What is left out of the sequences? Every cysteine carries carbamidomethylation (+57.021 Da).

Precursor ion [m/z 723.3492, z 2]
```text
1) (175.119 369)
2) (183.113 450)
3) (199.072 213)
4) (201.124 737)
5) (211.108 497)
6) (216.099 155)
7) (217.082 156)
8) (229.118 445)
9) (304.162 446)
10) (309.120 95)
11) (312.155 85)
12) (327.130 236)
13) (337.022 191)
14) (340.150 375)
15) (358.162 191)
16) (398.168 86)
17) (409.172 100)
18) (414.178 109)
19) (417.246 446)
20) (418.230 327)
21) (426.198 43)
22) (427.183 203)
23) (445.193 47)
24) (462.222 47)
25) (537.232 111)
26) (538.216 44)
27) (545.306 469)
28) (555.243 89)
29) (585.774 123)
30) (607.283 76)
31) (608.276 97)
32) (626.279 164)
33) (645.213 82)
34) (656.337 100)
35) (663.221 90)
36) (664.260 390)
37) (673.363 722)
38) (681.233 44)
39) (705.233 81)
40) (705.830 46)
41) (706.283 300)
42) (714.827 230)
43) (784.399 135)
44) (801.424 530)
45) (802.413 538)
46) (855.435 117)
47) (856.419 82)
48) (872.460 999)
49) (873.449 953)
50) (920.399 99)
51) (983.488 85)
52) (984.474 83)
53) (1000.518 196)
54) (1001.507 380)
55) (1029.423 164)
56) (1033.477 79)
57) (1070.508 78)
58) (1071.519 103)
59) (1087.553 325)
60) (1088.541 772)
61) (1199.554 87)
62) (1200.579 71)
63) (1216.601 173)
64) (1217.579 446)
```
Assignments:
175.119	y_1
199.072	ES-H2O internal
201.124	a_2
211.108	b_2-H2O
216.099	SQ internal
217.082	ES internal
229.118	b_2
304.162	y_2
340.150	b_3-H2O
358.162	b_3
417.246	y_3
427.183	b_4-H2O
445.193	b_4
545.306	y_4
555.243	b_5-H2O
626.279	b_6-H2O
656.337	y_5-NH3
673.363	y_5
714.827	p-NH3^2+
784.399	y_6-H2O
802.413	y_6
855.435	y_7-H2O
856.419	y_7-NH3
873.449	y_7
983.488	y_8-H2O
984.474	y_8-NH3
1001.507	y_8
1071.519	y_9-NH3
1088.541	y_9
1199.554	y_10-H2O
1217.579	y_10
Match: EVESQAQ[+0.9840]QQLER (prob. 90%)
Modifications: deamidation on Q7; Calculated monoisotopic mass: 1444.6794 Da; Precursor error: +3.1 ppm; Backbone bonds with an ion: 10 of 11; Source protein: Voltage-dependent L-type calcium channel subunit beta-3 (CACNB3, P54284); Position in protein: 43-54; Protein's organism: Homo sapiens; Neutral mass: 1444.684 Da; Order not shown by the fragments: E1-V2

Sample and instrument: The sample was prepared from Homo sapiens. Digestion enzyme: trypsin. Fragmentation = HCD.